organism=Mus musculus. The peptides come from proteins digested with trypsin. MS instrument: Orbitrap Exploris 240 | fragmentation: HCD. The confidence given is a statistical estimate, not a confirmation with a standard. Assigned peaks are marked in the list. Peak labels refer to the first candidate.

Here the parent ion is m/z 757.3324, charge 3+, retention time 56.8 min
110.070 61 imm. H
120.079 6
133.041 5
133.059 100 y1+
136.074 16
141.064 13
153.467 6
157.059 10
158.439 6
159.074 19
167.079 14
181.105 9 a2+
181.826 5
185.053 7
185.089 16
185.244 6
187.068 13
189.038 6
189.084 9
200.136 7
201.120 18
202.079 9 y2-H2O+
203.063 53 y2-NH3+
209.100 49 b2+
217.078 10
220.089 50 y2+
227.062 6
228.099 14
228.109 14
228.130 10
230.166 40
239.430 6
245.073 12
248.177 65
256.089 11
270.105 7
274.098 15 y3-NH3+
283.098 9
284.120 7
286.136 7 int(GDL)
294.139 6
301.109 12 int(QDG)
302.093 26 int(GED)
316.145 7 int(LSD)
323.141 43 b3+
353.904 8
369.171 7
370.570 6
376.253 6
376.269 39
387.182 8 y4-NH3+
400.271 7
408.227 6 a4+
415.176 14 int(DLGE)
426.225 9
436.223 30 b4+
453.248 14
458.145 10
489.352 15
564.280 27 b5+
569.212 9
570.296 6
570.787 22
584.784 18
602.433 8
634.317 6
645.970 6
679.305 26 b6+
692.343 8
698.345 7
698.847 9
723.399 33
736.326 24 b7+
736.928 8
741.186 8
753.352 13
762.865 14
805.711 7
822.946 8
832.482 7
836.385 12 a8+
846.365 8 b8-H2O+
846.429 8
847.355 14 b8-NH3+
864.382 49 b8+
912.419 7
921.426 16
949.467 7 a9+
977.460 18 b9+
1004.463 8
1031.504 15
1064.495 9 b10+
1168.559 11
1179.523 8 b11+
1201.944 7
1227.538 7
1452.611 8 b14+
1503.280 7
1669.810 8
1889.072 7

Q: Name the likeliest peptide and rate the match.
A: AHNLQDGQLSDTGDLGEDIASN
Estimated confidence: 99%
Alternative assignments: n/a

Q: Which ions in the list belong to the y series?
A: y1 and y2.

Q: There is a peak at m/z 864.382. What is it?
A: That peak, m/z 864.382, is b8+: the first 8 residues (AHNLQDGQ), charge 1+.